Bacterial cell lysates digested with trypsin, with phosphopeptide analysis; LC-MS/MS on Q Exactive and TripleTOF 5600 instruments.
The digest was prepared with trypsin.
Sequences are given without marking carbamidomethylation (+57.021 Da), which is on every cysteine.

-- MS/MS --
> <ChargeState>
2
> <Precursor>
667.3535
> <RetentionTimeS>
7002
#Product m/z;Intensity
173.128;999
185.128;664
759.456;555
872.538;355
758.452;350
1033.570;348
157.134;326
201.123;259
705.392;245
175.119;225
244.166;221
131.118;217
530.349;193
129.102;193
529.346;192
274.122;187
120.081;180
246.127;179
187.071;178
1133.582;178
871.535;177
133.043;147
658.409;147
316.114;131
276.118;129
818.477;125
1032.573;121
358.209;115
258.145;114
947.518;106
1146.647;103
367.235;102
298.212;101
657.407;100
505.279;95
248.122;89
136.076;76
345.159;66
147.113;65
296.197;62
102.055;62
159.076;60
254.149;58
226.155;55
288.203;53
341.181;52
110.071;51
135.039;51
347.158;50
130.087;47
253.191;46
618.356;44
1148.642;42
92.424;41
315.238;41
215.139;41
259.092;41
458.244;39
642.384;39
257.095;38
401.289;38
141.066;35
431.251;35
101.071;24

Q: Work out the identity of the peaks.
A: y1 (147.11), y2 (244.17), y3 (358.21), y4 (505.28), y5 (618.36), y6 (705.39), y7 (818.48), y8 (947.52), y10 (1133.58), b2 (201.12), b3 (258.15), y1-H2O (129.10), y1-NH3 (130.09), y2-H2O (226.16), y3-NH3 (341.18), a2 (173.13), int GEE (316.11), imm E (102.06), imm F (120.08)

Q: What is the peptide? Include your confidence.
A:
#1 SLGEEISIFNPK - secure

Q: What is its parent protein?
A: Class II aldolase/adducin N-terminal domain-containing protein (C2842_00600, A0AAN1K363, Helicobacter pylori), residues 146 to 157 (other genes whose proteins hold it: 17).

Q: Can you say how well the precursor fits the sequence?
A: The calculated m/z comes out at 667.3535, for an error of -0.1 ppm.